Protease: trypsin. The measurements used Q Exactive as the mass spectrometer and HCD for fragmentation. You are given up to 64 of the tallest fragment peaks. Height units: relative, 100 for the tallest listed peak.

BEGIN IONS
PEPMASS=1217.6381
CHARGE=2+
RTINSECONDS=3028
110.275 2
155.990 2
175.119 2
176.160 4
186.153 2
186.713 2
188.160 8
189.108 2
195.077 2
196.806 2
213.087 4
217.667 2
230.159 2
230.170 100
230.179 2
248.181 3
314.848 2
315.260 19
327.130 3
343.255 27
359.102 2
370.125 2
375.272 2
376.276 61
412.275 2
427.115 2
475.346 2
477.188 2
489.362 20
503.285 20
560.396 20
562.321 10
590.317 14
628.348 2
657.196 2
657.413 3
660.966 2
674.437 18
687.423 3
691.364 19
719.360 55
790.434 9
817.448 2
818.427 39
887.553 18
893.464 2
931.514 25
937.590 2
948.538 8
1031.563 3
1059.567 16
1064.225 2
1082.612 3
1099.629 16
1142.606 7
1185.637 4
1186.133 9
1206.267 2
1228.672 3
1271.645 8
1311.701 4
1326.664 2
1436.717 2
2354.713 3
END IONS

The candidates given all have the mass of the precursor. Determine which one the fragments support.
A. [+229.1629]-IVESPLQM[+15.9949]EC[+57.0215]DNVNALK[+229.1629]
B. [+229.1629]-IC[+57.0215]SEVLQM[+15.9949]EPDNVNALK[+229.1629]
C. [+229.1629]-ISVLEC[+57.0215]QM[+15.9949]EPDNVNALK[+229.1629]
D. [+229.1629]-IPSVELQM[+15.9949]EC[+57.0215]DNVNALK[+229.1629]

[+229.1629]-IC[+57.0215]SEVLQM[+15.9949]EPDNVNALK[+229.1629], option B.

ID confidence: 0.99
Assigned peaks: intact tag 230.170, y1 376.276, b4 719.360, b5 818.427, b1 343.255, b6 931.514, b2 503.285, y2 489.362, y3 560.396, a4 691.364, a1 315.260, y6 887.553, y4 674.437, b7 1059.567, y8 1099.629, b3 590.317, a3 562.321, p-CH4SO 2+ isotope 1186.133, a5 790.434, b9-CH4SO 1271.645, b8-CH4SO 1142.606, p-CH4SO 2+ 1185.637, int(PD) 213.087, y9 1228.672, int(PDN) 327.130, y8-NH3 1082.612, y4-NH3 657.413